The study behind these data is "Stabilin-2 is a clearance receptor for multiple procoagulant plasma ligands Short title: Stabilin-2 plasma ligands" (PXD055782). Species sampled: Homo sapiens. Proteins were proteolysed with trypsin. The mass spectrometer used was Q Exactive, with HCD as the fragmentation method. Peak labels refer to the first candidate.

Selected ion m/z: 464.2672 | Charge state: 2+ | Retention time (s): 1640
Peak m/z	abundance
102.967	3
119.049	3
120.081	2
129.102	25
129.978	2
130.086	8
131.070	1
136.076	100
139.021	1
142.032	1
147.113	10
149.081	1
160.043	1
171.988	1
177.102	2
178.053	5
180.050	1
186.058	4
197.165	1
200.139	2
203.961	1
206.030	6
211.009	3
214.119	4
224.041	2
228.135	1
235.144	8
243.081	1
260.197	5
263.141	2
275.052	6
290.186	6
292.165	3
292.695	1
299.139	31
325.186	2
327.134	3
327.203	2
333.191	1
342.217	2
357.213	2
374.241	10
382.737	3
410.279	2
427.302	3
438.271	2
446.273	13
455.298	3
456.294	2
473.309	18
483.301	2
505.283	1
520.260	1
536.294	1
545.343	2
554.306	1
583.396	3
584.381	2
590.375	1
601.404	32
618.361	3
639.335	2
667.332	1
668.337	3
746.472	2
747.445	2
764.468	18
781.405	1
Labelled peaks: 147.113: y1 | 260.197: y2 | 374.241: y3 | 473.309: y4 | 601.404: y5 | 764.468: y6 | 382.737: y6^2 | 327.134: b2 | 668.337: b5 | 129.102: y1-H2O | 130.086: y1-NH3 | 357.213: y3-NH3 | 455.298: y4-H2O | 584.381: y5-NH3 | 292.695: y5-NH3^2 | 747.445: y6-NH3 | 299.139: a2 | 200.139: int. NL-CO | 214.119: int. VN | 228.135: int. NL | 292.165: int. YK | 327.203: int. VNL | 136.076: Y immonium
Candidate: YYKVNLK (very strong, 99%)
Modified residues: none | Formula: C45H70N10O11 | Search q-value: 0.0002 | Precursor neutral mass: 926.520 Da